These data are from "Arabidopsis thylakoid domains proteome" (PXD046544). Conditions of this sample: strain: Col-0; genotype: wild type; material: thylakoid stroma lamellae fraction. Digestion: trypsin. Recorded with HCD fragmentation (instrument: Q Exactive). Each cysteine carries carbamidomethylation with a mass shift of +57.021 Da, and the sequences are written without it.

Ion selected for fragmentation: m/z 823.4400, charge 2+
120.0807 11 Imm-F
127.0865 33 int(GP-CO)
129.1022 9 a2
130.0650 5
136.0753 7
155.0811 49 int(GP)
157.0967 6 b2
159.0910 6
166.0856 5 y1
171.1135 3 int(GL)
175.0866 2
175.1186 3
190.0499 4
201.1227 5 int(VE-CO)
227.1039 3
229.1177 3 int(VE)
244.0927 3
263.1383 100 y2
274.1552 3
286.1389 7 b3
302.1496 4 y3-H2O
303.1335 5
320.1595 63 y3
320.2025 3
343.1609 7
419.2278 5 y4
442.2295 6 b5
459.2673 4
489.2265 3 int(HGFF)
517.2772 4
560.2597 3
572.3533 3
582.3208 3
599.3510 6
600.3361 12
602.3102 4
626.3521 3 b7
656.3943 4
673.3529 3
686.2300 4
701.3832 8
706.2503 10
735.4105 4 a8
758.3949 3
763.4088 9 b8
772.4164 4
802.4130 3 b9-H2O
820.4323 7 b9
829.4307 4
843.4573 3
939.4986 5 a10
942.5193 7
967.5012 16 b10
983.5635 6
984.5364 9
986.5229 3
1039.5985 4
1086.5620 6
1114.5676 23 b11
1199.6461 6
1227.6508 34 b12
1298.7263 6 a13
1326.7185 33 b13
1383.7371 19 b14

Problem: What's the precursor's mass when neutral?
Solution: 1644.865 Da; that is (m/z − 1.00728) times 2.

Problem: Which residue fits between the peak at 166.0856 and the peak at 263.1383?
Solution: Measured gap 97.0527 versus residue mass 97.0528: a match to proline (P).

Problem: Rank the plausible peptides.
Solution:
1. GVEVGLAHGFFLVGPF, 0.99

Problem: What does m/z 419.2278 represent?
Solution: The peak at m/z 419.2278 comes from y4, that is, the last 4 residues (VGPF), charge 1+.

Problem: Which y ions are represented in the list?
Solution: y1, y2, y3 and y4.